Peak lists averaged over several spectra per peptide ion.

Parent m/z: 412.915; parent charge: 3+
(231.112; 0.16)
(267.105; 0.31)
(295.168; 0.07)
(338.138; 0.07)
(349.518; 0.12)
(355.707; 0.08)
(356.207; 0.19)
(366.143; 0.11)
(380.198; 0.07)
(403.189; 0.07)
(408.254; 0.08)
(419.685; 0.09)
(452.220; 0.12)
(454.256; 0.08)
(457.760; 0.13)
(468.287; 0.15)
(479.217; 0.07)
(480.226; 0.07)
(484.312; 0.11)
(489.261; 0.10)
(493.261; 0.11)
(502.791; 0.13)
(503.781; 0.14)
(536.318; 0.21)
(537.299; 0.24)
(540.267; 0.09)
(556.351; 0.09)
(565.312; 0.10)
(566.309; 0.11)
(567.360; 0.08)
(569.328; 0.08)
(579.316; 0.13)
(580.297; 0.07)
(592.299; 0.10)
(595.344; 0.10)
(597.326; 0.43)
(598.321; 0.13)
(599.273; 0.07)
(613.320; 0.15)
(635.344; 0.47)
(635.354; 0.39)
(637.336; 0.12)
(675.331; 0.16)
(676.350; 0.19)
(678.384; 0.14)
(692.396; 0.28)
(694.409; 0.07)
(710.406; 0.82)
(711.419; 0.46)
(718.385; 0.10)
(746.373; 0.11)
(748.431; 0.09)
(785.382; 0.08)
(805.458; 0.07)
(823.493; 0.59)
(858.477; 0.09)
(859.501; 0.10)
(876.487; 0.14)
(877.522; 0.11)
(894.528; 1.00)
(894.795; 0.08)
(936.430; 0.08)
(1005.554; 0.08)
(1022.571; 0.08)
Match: ITQAILEHALK (confident)
PTMs: none
Formula: C56H97N15O16
Intensity explained: 48%
Backbone bonds with an ion: 7 of 10
Peaks accounted for: {"int EHA": 338.138, "y6^2": 355.707, "int ILE": 356.207, "y4": 468.287, "b9^2": 489.261, "int ILEH": 493.261, "y9-H2O^2": 502.791, "b10-NH3^2": 537.299, "y5-H2O": 579.316, "y5-NH3": 580.297, "y5": 597.326, "y5 M+1": 598.321, "y6-H2O": 692.396, "y6": 710.406, "y6 M+1": 711.419, "y7": 823.493, "y8": 894.528, "y9-NH3": 1005.554, "y9": 1022.571}

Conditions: Taxonomy: Zea mays. Tandem mass spectra were obtained by CID.